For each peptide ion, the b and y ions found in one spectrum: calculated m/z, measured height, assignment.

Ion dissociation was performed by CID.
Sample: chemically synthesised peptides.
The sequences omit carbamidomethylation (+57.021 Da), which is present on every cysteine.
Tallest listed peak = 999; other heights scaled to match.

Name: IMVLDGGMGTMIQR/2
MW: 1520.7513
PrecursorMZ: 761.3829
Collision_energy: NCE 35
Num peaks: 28
245.132 150 b2
303.178 150 y2
344.200 280 b3
416.262 190 y3
457.284 80 b4
475.731 10 y9^2
533.244 20 y10^2
547.302 340 y4
572.311 270 b5
589.786 150 y11^2
629.333 130 b6
639.321 519 y12^2
648.350 260 y5
686.354 280 b7
704.841 120 y13^2
705.371 999 y6
817.395 430 b8
836.412 250 y7
874.416 90 b9
893.433 290 y8
950.455 819 y9
975.464 190 b10
1065.482 859 y10
1106.504 140 b11
1178.566 529 y11
1219.588 220 b12
1277.634 270 y12
1347.647 170 b13

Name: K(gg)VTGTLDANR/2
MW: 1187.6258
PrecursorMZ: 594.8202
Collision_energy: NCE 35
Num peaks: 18
289.162 20 y2
342.214 310 b2
357.711 20 b6^2
360.199 130 y3
415.224 10 b7^2
443.261 180 b3
473.751 20 y9^2
475.226 100 y4
500.283 30 b4
588.310 80 y5
689.358 70 y6
714.414 50 b6
746.379 290 y7
829.441 170 b7
847.427 999 y8
900.479 20 b8
946.495 50 y9
1014.521 20 b9

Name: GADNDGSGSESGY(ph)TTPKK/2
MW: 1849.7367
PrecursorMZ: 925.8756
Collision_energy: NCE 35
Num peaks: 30
275.208 10 y2
358.136 20 b4
372.261 390 y3
473.308 440 y4
530.184 20 b6
574.356 220 y5
589.260 10 y10^2
617.216 70 b7
661.287 30 y12^2
674.238 40 b8
747.311 250 y14^2
761.270 20 b9
804.333 999 y15^2
817.386 100 y6
852.823 330 b17^2
861.846 380 y16^2
874.407 310 y7
890.312 330 b10
961.439 609 y8
977.344 30 b11
1034.366 30 b12
1090.482 180 y9
1177.514 220 y10
1234.535 509 y11
1277.395 70 b13
1321.567 220 y12
1378.443 739 b14
1479.491 140 b15
1493.616 60 y14
1704.638 30 b17

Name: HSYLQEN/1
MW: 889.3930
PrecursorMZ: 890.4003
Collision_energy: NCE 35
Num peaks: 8
388.162 150 b3
390.162 40 y3
501.246 270 b4
503.246 40 y4
629.304 509 b5
666.309 170 y5
753.341 70 y6
758.347 999 b6

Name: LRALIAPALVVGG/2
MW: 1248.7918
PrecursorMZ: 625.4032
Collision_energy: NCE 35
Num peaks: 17
232.129 50 y3
331.198 20 y4
444.282 10 y5
454.314 20 b4
460.308 60 b9^2
509.842 779 b10^2
559.376 999 b11^2
567.398 140 b5
568.861 90 y12^2
587.887 490 b12^2
612.372 100 y7
638.435 140 b6
683.409 110 y8
806.525 30 b8
919.609 110 b9
1018.677 310 b10
1117.746 10 b11

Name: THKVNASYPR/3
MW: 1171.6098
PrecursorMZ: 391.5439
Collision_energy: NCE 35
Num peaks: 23
136.589 37 y2^2
175.119 37 y1
218.121 37 y3^2
239.114 212 b2
261.637 50 y4^2
272.172 375 y2
290.664 37 b5^2
297.156 25 y5^2
326.182 50 b6^2
354.177 12 y6^2
367.209 37 b3
369.698 125 b7^2
435.235 462 y3
451.230 75 b8^2
466.277 75 b4
467.759 999 y8^2
522.267 474 y4
536.288 450 y9^2
580.320 25 b5
593.304 125 y5
651.357 25 b6
707.347 37 y6
806.416 37 y7

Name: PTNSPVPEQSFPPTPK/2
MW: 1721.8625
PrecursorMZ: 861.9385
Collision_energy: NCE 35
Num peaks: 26
313.151 30 b3
400.183 120 b4
442.266 10 y4
497.235 30 b5
539.319 420 y5
564.290 50 y10^2
596.304 210 b6
662.351 80 y12^2
686.387 50 y6
705.867 40 y13^2
762.888 40 y14^2
773.419 60 y7
813.412 30 y15^2
822.399 50 b8
901.478 60 y8
950.458 20 b9
1030.520 20 y9
1037.490 10 b10
1127.573 999 y10
1184.558 170 b11
1226.642 40 y11
1281.611 10 b12
1323.694 430 y12
1410.726 70 y13
1479.711 90 b14
1524.769 30 y14

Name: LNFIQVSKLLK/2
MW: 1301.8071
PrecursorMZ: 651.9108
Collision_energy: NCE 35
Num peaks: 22
228.134 10 b2
260.197 100 y2
373.281 150 y3
375.203 30 b3
408.271 20 y7^2
464.813 50 y8^2
465.774 30 b8^2
488.287 100 b4
501.376 10 y4
522.316 999 b9^2
538.347 50 y9^2
578.858 30 b10^2
588.408 60 y5
595.369 260 y10^2
616.345 110 b5
715.414 10 b6
802.446 220 b7
815.535 20 y7
928.619 30 y8
930.541 340 b8
1043.625 300 b9
1156.709 430 b10